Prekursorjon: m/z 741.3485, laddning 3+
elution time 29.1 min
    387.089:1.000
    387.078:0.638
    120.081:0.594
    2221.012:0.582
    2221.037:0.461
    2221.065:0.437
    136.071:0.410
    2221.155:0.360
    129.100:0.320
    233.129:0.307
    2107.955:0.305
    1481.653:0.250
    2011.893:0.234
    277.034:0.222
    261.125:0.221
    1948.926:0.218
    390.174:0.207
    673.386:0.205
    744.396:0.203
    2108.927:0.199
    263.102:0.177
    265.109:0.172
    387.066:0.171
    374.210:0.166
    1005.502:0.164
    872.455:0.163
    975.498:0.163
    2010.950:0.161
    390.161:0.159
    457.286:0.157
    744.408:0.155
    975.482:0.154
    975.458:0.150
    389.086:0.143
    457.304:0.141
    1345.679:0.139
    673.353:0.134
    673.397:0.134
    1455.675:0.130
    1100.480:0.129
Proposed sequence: LPYEYTAFDFCQASEGKRP, almost certain, 99%
Formula: C101H144N24O31S | Theoretical neutral mass: 2221.0150 Da | Cleavages seen: 10 of 18 | Protein: Transmembrane 9 superfamily member 2 (TM9SF2, Q99805) | Location: 74-92 | Taxon: Homo sapiens
Peak annotations: 457.286: y(4) | 673.353: y(6) | 744.396: y(7) | 872.455: y(8) | 975.458: y(9) | 1455.675: y(13) | 2011.893: y(17) | 2108.927: y(18) | 374.210: b(3) | 1100.480: b(9) | 390.161: internal PYE | 120.081: imm(F)

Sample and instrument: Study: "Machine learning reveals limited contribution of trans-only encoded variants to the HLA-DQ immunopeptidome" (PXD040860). The sample was sourced from Homo sapiens. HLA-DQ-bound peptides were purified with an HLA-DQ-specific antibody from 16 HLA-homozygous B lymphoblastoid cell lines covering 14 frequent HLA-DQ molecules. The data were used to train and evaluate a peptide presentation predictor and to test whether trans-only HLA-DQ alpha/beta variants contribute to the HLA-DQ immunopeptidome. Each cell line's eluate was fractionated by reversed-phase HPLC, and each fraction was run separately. Sample conditions: run type: fraction series; strain: IHW09075; material: HLA-homozygous B lymphoblastoid cells; medium: RPMI with 15% fetal bovine serum and sodium pyruvate; extract: HLA-DQ-bound peptides (SPVL3 antibody affinity eluate); fraction: RP-HPLC fraction 24. Digestion: none; peptides measured without protease treatment. The instrument was TripleTOF 5600.